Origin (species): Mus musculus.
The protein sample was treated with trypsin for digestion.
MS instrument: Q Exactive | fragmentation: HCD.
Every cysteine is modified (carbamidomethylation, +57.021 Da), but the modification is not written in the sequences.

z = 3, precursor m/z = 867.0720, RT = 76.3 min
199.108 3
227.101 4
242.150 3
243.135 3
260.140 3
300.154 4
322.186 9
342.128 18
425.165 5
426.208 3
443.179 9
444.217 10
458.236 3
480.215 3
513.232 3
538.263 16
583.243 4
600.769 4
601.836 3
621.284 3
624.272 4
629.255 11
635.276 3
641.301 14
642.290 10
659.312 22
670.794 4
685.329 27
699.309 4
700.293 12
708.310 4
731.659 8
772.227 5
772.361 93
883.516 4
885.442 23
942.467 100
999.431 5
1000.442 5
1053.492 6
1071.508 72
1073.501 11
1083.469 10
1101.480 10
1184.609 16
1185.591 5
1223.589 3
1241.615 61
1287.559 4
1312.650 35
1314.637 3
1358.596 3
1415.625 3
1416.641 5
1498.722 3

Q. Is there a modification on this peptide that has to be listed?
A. Yes, it bears a diglycine remnant of ubiquitin on K3.

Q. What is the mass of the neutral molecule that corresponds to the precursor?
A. 2598.194 Da, i.e. (m/z − 1.00728) × 3.

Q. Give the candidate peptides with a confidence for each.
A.
- NSK(+114.04)SQPEDTWAGLEGISFSEFR, probability 99%

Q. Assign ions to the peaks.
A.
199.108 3 int(PE-CO)
227.101 4 int(PE)
242.150 3 int(AGL)
243.135 3 int(LE)
260.140 3 ?
300.154 4 int(GLE)
322.186 9 y_2
342.128 18 int(PED)
425.165 5 ?
426.208 3 b_3-H2O
443.179 9 int(PEDT)
444.217 10 b_3
458.236 3 int(K(+114.04)SQ)
480.215 3 ?
513.232 3 ?
538.263 16 y_4
583.243 4 ?
600.769 4 ?
601.836 3 ?
621.284 3 ?
624.272 4 ?
629.255 11 int(PEDTW)
635.276 3 b_10-H2O++
641.301 14 b_5-H2O
642.290 10 b_5-NH3
659.312 22 b_5
670.794 4 b_11-H2O++
685.329 27 y_5
699.309 4 b_12-H2O++
700.293 12 int(PEDTWA)
708.310 4 b_12++
731.659 8 ?
772.227 5 ?
772.361 93 y_6
883.516 4 ?
885.442 23 y_7
942.467 100 y_8
999.431 5 ?
1000.442 5 b_8
1053.492 6 y_9-H2O
1071.508 72 y_9
1073.501 11 ?
1083.469 10 b_9-H2O
1101.480 10 b_9
1184.609 16 y_10
1185.591 5 ?
1223.589 3 y_11-H2O
1241.615 61 y_11
1287.559 4 b_10
1312.650 35 y_12
1314.637 3 ?
1358.596 3 b_11
1415.625 3 b_12
1416.641 5 b_12 M+1
1498.722 3 y_13